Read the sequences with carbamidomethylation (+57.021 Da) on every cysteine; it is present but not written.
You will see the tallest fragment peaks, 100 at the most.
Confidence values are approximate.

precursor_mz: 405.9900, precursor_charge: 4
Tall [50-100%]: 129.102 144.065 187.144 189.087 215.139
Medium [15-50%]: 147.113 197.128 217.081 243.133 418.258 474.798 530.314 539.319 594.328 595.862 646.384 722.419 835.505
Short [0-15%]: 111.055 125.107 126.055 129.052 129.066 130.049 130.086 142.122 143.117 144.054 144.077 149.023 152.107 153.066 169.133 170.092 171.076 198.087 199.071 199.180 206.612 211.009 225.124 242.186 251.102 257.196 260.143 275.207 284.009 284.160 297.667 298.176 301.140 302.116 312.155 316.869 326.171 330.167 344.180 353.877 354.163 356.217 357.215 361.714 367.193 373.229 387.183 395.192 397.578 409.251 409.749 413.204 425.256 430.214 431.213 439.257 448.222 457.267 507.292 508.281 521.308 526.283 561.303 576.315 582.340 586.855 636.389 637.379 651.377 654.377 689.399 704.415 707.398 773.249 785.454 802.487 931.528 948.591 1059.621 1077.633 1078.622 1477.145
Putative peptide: DTLTLEILKSTMKK (0.90)
PTMs: none; Chemical formula: C71H129N17O23S; Precursor error: +8.7 ppm; Share of listed intensity explained: 77%; From protein: Organic anion transporter 7 (SLC22A9, Q8IVM8); Organism: Homo sapiens; Neutral mass: 1619.931 Da; Order not fixed by the main ion series: D1-T2, T11-M12
Ions assigned: y_1-H2O (129.102), y_1-NH3 (130.086), y_1 (147.113), int. TL-CO (187.144), a_2 (189.087), int. TL-H2O (197.128), b_2-H2O (199.071), int. TL (215.139), b_2 (217.081), int. LE-H2O (225.124), int. LK (242.186), int. LE (243.133), y_2-H2O (257.196), int. MK (260.143), y_2 (275.207), y_5^2 (297.667), b_3-H2O (312.155), y_8^3 (316.869), int. TLE-H2O (326.171), b_3 (330.167), int. TLE (344.180), int. LEI (356.217), y_6^2 (361.714), y_10^3 (397.578), y_7-H2O^2 (409.251), b_4-H2O (413.204), y_7^2 (418.258), b_4 (431.213), int. KSTM (448.222), int. LTLE (457.267), y_8^2 (474.798), y_4 (507.292), b_5-H2O (526.283), y_9-H2O^2 (530.314), y_9^2 (539.319), y_5-H2O (576.315), y_10-H2O^2 (586.855), y_5 (594.328), y_10^2 (595.862), y_11-H2O^2 (637.379), y_11^2 (646.384), y_6-H2O (704.415), y_6 (722.419), y_7 (835.505), y_8 (948.591), y_9-H2O (1059.621), y_9 (1077.633)

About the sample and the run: The material is from Homo sapiens. Peptides were produced with trypsin as the protease. Fragmented using HCD.